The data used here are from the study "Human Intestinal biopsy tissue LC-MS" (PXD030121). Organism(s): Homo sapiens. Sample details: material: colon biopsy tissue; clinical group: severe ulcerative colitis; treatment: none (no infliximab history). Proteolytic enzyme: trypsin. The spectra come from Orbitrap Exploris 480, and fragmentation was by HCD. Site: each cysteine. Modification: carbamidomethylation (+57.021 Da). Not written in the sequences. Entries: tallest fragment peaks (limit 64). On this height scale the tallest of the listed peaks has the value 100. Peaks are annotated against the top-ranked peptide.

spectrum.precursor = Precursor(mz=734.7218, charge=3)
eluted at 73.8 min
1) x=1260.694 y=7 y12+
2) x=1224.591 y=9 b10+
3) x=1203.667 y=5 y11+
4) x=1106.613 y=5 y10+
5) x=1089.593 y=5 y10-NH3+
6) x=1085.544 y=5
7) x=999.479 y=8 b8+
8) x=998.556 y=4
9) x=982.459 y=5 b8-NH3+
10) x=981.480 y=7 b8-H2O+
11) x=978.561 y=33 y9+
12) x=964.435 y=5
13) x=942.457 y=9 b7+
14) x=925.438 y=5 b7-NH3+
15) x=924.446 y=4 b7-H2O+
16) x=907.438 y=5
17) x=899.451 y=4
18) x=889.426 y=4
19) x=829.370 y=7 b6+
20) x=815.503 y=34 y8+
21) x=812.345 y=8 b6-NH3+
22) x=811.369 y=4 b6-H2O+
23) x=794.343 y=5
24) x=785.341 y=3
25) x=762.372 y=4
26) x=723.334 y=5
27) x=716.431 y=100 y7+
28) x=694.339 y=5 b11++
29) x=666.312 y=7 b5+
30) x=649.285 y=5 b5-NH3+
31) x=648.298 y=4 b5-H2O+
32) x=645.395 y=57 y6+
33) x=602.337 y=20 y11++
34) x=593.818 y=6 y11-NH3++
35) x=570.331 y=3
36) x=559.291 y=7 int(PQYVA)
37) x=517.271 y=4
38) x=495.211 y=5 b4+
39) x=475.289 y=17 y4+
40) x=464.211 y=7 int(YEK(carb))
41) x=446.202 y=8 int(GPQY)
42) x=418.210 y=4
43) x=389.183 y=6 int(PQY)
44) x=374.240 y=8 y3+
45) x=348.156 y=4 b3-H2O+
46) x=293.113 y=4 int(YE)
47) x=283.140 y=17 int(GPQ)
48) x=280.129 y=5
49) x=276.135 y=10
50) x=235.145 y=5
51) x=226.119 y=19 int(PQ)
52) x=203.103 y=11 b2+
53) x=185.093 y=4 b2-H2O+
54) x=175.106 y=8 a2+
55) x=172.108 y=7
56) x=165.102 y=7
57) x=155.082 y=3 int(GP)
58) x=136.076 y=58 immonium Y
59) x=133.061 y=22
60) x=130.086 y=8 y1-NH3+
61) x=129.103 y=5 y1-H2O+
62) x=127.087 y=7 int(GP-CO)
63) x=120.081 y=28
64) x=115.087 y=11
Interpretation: TTYEK(carb)YLGPQYVAGITNLK (high)
PTMs: carbamylation on K5
Molecular formula: C101H156N24O31
Calculated monoisotopic mass: 2201.1368 Da
Matched intensity: 79%
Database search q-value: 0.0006
Protein match: Lactotransferrin (LTF, P02788)
Residues: 676-694
Protein's organism: Homo sapiens
Neutral mass: 2201.144 Da